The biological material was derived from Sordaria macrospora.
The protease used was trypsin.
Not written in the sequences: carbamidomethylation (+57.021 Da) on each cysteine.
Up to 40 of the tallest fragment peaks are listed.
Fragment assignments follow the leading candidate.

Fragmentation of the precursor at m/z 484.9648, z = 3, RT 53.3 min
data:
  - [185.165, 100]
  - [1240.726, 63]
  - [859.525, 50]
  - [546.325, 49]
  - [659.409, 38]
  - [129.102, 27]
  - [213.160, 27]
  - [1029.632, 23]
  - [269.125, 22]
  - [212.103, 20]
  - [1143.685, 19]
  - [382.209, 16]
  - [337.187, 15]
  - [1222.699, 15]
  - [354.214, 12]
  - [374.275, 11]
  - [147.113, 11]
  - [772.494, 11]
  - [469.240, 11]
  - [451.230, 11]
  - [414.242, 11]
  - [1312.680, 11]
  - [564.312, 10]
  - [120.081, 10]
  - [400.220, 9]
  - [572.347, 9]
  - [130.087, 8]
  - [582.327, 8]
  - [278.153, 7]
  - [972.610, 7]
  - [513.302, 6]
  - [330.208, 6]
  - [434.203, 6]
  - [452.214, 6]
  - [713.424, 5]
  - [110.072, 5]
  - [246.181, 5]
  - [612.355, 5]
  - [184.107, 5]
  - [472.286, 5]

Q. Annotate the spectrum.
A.
- y1 +K, 147.113
- y2 +V, 246.181
- y3 +K, 374.275
- y5 +GD, 546.325
- y6 +L, 659.409
- y6^2, 330.208
- y7 +I, 772.494
- y8 +S, 859.525
- y9 +L, 972.610
- y10 +G, 1029.632
- y12 +PN, 1240.726
- b2 +LV, 213.160
- y1-H2O, 129.102
- y1-NH3, 130.087
- y12-NH3^2, 612.355
- a2, 185.165
- internal PN-CO, 184.107
- internal PN, 212.103
- internal PNG, 269.125
- internal PNGL, 382.209
- internal GDKV, 400.220
- internal PNGLS, 469.240
- internal PNGLSI, 582.327

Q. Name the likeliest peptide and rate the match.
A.
#1 LVPNGLSILGDKVK, confident

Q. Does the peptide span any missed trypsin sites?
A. 1 left uncut: after K12.

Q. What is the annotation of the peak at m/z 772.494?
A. It is y7 at m/z 772.494: the last 7 residues (ILGDKVK), charge 1+.